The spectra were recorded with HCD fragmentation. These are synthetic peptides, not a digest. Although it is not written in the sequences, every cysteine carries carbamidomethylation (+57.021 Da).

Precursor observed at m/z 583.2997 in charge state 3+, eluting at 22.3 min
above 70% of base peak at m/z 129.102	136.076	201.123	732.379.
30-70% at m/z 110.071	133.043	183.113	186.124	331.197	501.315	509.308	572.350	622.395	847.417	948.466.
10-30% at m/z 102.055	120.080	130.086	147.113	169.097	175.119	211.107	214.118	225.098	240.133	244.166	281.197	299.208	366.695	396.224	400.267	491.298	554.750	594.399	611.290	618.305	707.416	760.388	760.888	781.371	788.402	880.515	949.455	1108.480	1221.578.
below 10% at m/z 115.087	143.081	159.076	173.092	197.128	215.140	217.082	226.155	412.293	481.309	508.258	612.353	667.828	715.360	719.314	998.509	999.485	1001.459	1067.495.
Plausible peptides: {"EVGKILCTDCATRPK": "very high"}
Modified residues: only the fixed ones
Molecular formula: C72H126N22O24S2
Monoisotopic mass: 1746.8757 Da
Observed mass: 1746.877 Da
Order not shown by the fragments: E1-V2, G3-K4
Assignments: 102.06 is a1+ | 129.10 is y1-H2O+ | 130.09 is y1-NH3+ | 133.04 is Imm-C(cam) | 147.11 is y1+ | 173.09 is int AT | 186.12 is int GK | 201.12 is a2+ | 211.11 is b2-H2O+ | 217.08 is int TD | 226.16 is y2-H2O+ | 244.17 is y2+ | 299.21 is int GKI | 366.70 is y6++ | 396.22 is b4-H2O+ | 400.27 is y3+ | 412.29 is int GKIL | 501.32 is y4+ | 509.31 is b5-H2O+ | 554.75 is y9++ | 572.35 is y5+ | 611.29 is y10++ | 622.40 is b6-H2O+ | 667.83 is y11++ | 715.36 is y6-NH3+ | 732.38 is y6+ | 760.39 is y13++ | 760.89 is y13++ isotope | 847.42 is y7+ | 948.47 is y8+ | 998.51 is b9-H2O+ | 999.49 is b9-NH3+ | 1108.48 is y9+ | 1221.58 is y10+